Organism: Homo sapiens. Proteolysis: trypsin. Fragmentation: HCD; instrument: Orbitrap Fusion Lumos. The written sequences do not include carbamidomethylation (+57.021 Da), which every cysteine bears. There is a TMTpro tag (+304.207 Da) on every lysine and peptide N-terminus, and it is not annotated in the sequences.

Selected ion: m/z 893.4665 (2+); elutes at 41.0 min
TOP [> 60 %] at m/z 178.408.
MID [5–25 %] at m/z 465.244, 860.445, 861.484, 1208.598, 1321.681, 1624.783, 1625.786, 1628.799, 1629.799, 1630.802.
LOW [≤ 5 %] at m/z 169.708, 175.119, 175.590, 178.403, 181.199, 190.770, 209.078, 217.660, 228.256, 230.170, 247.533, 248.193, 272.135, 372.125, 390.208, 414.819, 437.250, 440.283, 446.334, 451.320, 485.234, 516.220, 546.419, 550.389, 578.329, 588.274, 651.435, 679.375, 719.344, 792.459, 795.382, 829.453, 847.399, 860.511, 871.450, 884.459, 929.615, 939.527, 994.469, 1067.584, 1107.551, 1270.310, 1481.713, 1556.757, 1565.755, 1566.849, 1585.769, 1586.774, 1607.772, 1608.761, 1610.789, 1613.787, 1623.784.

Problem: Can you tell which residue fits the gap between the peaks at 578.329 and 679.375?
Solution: The residue mass of threonine (T) is 101.048, which matches the gap of 101.046.

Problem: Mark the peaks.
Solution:
175.119	y1 +R
390.208	y3 +TN
719.344	y6 +NNT
847.399	y7 +Q
994.469	y8 +F
1107.551	y9 +L
1208.598	y10 +T
1321.681	y11 +I
465.244	b1 +C
578.329	b2 +I
679.375	b3 +T
792.459	b4 +L
939.527	b5 +F
1067.584	b6 +Q
272.135	y2-NH3
588.274	y5-NH3
437.250	a1
884.459	parent-H2O^2+

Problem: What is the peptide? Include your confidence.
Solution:
  CITLFQNNTTNR (99%)

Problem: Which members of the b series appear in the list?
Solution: b1, b2, b3, b4, b5 and b6.

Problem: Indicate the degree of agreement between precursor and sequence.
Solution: From the calculated m/z, 893.4655, an error of +1.1 ppm follows.

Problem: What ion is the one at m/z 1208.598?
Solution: At m/z 1208.598: y10, corresponding to the last 10 residues (TLFQNNTTNR), charge 1+.

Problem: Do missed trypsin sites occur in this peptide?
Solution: It has none.